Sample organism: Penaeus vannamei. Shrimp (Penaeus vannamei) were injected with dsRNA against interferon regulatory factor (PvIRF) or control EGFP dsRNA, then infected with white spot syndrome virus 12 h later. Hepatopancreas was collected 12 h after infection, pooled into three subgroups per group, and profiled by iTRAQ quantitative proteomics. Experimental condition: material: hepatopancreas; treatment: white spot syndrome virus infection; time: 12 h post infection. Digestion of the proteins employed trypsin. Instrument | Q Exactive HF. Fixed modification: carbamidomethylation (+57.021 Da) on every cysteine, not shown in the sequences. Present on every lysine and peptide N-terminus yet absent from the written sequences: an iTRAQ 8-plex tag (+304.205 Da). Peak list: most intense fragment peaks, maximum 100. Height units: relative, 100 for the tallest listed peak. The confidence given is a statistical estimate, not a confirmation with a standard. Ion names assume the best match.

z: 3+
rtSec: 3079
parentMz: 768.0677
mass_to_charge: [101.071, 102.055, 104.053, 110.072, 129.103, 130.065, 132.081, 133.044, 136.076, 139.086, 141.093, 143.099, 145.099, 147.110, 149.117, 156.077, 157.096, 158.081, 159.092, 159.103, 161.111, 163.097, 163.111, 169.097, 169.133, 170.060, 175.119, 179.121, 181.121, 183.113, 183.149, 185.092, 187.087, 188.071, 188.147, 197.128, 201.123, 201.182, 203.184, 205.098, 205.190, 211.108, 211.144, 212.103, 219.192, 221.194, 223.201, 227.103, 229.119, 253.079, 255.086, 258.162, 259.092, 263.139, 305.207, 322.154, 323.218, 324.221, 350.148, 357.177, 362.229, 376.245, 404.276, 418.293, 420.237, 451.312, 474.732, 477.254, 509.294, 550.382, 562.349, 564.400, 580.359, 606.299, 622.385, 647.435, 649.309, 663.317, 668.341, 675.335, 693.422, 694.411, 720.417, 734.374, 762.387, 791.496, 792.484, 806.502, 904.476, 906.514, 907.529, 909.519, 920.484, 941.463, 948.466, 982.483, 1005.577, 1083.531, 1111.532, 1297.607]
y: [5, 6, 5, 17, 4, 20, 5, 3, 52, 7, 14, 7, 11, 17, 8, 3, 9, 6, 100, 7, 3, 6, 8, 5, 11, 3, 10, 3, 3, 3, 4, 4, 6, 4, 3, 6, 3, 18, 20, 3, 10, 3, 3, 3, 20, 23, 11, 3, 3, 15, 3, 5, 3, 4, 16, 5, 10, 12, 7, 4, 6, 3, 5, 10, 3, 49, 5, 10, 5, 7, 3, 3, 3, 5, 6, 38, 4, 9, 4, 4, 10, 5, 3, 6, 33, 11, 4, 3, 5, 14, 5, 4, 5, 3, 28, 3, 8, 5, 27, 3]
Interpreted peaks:
* 102.055 = immonium E
* 129.103 = internal GV-28
* 136.076 = immonium Y
* 157.096 = internal GV
* 159.092 = immonium W
* 169.133 = internal PV-28
* 185.092 = internal SP
* 197.128 = internal PV
* 322.154 = internal WY-28
* 324.221 = y3^2
* 350.148 = internal WY
* 362.229 = b1
* 451.312 = y1
* 477.254 = b2
* 550.382 = y2
* 606.299 = b3
* 647.435 = y3
* 663.317 = b4
* 762.387 = b5
* 791.496 = y5
* 906.514 = y6
* 948.466 = b6
* 1005.577 = y7
* 1083.531 = a7
* 1111.532 = b7
* 1297.607 = b8
Best hit: GDEGVWYWVDGSPVK
Confidence: almost certain, 99%
Modifications: only the fixed ones
Chemical formula: C93[13C]14H156N24[15N]2O30
Error: -3.4 ppm
Matched intensity: 49%
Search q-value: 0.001
Source protein: Lectin B isoform 2 (C7M84_007818, A0A423UBM5)
Position in protein: 95-109
Order not fixed by the main ion series: G11-S12